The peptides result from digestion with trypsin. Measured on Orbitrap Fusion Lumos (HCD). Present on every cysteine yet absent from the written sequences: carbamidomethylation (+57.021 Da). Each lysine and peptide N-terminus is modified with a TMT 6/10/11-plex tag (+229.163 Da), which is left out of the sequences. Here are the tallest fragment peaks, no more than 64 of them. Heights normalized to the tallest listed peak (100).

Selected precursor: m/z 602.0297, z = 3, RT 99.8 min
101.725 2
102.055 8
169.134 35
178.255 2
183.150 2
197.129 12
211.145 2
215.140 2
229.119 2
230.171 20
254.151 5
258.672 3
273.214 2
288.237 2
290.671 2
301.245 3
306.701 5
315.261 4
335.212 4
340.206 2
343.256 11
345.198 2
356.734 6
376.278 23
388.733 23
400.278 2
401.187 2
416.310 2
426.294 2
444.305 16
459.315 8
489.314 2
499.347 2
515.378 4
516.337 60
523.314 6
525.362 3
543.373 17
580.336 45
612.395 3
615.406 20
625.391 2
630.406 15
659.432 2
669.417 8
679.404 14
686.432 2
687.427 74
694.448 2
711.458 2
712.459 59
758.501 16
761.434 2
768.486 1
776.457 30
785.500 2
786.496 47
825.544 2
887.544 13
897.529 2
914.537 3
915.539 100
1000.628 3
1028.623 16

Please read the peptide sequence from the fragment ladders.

A precursor at m/z 602.0297 with charge 3+ means a neutral mass of 1803.067 Da.

y series | from C-terminus | start H2O + H+ (19.018):
y1 376.278: +357.260 = K(+229.16)
y2 523.314: +147.036 = M(+15.99)
y3 580.336: +57.022 = G
y4 679.404: +99.068 = V
y5 776.457: +97.053 = P
Step from the final y ion to the whole peptide (MH+): 1027.62 = a stretch of undetermined residues

b series read N-terminus first; origin at a proton (1.007):
b1 343.256: +342.249 = L/I with the terminal +229.16
b2 444.305: +101.049 = T
b3 543.373: +99.068 = V
b4 630.406: +87.033 = S
b5 687.427: +57.021 = G
b6 786.496: +99.069 = V
b7 915.539: +129.043 = E
b8 1028.623: +113.084 = L/I

The match is the peptide LTVSGVELPVGM[+15.9949]K. Its calculated mass is 1803.058 Da. The masses do not tell L from I, so that choice is not read from the ladders.

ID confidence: 99%
Annotated peaks: 376.28: y1, 523.31: y2, 580.34: y3, 290.67: y3++, 679.40: y4, 340.21: y4++, 776.46: y5, 388.73: y5++, 343.26: b1, 444.31: b2, 543.37: b3, 630.41: b4, 687.43: b5, 786.50: b6, 915.54: b7, 1028.62: b8, 459.32: y2-CH4SO, 516.34: y3-CH4SO, 258.67: y3-CH4SO++, 615.41: y4-CH4SO, 712.46: y5-CH4SO, 356.73: y5-CH4SO++, 825.54: y6-CH4SO, 426.29: b2-H2O, 525.36: b3-H2O, 612.40: b4-H2O, 669.42: b5-H2O, 768.49: b6-H2O, 897.53: b7-H2O, 315.26: a1, 416.31: a2, 515.38: a3, 659.43: a5, 758.50: a6, 887.54: a7, 1000.63: a8, 169.13: internal-PV-CO, 183.15: internal-LP-CO, 197.13: internal-PV, 211.15: internal-LP, 229.12: internal-VE, 254.15: internal-PVG, 401.19: internal-PVGM[+15.9949], 102.06: immonium E, 230.17: cleaved tag